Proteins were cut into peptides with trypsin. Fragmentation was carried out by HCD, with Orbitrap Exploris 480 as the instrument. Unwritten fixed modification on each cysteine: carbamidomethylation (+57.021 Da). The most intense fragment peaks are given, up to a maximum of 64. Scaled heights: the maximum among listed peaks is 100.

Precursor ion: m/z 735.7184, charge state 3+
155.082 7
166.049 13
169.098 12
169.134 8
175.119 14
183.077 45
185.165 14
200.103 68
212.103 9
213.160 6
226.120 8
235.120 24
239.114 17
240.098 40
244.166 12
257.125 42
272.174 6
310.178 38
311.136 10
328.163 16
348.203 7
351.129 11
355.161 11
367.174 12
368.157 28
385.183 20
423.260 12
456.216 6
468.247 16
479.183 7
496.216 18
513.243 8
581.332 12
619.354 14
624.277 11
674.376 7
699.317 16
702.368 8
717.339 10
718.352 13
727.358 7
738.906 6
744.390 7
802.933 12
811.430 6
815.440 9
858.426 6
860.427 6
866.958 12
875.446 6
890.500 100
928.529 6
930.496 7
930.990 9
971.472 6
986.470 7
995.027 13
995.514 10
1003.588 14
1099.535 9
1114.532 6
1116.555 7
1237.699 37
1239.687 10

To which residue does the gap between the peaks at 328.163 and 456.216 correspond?
Difference 128.053, in line with glutamine (Q) (residue mass 128.059).

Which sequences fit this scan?
AQQQQQQQPHIPQELLYK 99%

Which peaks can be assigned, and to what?
y7: 890.50
b2: 200.10
b2-NH3: 183.08
internal QQ: 257.13
y2: 310.18
y10: 1237.70
internal PH: 235.12
internal QQQ: 385.18
internal IPQE: 468.25
b3: 328.16
y10 2+: 619.35
y8: 1003.59
y16-NH3 2+: 995.03
y14-NH3 2+: 866.96
internal PQELL: 581.33
y13-NH3 2+: 802.93
y3: 423.26
internal PQE: 355.16
b3-NH3: 311.14
y15-NH3 2+: 930.99
internal QP: 226.12
internal QQQQ: 513.24
internal PQELLY: 744.39
y11-H2O 2+: 674.38
internal PHI: 348.20
y15-H2O 2+: 930.50
b4: 456.22
y12-NH3 2+: 738.91
y13 2+: 811.43

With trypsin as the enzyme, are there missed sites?
No site was missed.

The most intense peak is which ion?
Peak at m/z 890.500, assigned y7: the last 7 residues (PQELLYK), charge 1+.

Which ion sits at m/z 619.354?
What appears at m/z 619.354 is y10 2+, namely the last 10 residues (PHIPQELLYK), charge 2+.

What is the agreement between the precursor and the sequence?
Referenced to the computed m/z of 735.7185, the error is -0.2 ppm.